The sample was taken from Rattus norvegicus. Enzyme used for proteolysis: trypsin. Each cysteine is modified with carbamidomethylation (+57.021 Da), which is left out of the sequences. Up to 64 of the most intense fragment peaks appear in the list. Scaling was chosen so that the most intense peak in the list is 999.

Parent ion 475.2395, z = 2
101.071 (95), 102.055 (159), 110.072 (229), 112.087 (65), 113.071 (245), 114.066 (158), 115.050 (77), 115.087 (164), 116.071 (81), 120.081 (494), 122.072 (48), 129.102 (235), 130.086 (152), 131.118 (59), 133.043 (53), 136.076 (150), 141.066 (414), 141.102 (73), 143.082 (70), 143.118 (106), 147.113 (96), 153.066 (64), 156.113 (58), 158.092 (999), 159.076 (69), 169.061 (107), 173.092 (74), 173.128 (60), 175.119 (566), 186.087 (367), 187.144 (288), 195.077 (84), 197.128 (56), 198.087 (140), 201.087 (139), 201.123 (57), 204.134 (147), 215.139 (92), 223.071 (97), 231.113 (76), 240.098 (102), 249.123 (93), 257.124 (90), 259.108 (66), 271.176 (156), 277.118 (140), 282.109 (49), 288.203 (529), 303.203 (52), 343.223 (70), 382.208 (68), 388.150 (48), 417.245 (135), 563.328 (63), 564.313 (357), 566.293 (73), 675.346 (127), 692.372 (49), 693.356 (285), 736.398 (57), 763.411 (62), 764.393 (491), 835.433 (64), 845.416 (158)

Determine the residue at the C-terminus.
Arginine (R).

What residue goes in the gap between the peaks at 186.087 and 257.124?
With a residue mass of 71.037, alanine (A) matches the gap of 71.037.

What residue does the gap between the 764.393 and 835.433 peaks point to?
The gap equals 71.040 and corresponds to alanine (A), which has a residue mass of 71.037.

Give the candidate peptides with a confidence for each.
  NAAEFQ[Deamidated]LR: 0.99

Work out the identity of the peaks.
m/z 175.119: y_1 +R
m/z 288.203: y_2 +L
m/z 417.245: y_3 +Q[Deamidated]
m/z 564.313: y_4 +F
m/z 693.356: y_5 +E
m/z 764.393: y_6 +A
m/z 835.433: y_7 +A
m/z 186.087: b_2 +NA
m/z 257.124: b_3 +A
m/z 271.176: y_2-NH3
m/z 675.346: y_5-H2O
m/z 169.061: b_2-NH3
m/z 240.098: b_3-NH3
m/z 158.092: a_2
m/z 115.087: int. AA-CO
m/z 143.082: int. AA
m/z 173.092: int. AE-CO
m/z 201.087: int. AE
m/z 249.123: int. EF-CO
m/z 259.108: int. EF-H2O
m/z 277.118: int. EF
m/z 102.055: imm(E)
m/z 112.087: imm(R-NH3)
m/z 120.081: imm(F)

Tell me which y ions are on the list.
y1, y2, y3, y4, y5, y6 and y7.

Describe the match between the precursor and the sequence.
Calculated m/z 475.2405 implies an error of -2.2 ppm.

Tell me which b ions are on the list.
b2 and b3.

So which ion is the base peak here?
The identity of the m/z 158.092 peak is a_2: the first 2 residues (NA), charge 1+, minus CO.